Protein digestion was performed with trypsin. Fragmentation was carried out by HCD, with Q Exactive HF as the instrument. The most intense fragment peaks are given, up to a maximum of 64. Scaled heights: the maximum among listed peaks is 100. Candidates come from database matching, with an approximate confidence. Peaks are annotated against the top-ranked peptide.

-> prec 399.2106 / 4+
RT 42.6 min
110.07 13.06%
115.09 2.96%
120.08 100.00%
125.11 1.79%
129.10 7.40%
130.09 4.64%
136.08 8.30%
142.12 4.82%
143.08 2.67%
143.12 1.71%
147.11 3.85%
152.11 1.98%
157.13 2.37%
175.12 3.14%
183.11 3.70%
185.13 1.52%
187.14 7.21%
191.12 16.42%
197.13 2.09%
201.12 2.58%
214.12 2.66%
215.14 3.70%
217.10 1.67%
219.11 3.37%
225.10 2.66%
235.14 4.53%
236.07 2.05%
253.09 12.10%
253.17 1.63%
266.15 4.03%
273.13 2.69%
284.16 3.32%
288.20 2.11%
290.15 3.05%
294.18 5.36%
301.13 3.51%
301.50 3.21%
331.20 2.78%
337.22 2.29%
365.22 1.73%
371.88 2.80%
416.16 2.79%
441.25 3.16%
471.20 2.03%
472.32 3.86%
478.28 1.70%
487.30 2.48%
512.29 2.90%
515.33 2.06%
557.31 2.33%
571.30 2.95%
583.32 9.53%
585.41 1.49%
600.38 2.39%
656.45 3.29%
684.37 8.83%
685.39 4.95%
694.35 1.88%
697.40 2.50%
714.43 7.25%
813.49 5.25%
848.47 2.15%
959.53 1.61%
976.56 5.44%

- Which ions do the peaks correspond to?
  147.11 y1, 331.20 y3, 487.30 y4, 600.38 y5, 714.43 y6, 813.49 y7, 976.56 y8, 557.31 y9(2+), 371.88 y9(3+), 219.11 b2, 129.10 y1-H2O, 130.09 y1-NH3, 235.14 y4-H2O(2+), 697.40 y6-NH3, 959.53 y8-NH3, 191.12 a2, 214.12 internal VN, 225.10 internal DH-CO, 253.09 internal DH, 273.13 internal HY-CO, 301.13 internal HY, 416.16 internal DHY, 471.20 internal AFDH, 110.07 immonium H, 120.08 immonium F, 136.08 immonium Y

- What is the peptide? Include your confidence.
  #1 FAFDHYVNLRPSK (very strong, 99%)

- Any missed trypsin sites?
  No site was missed.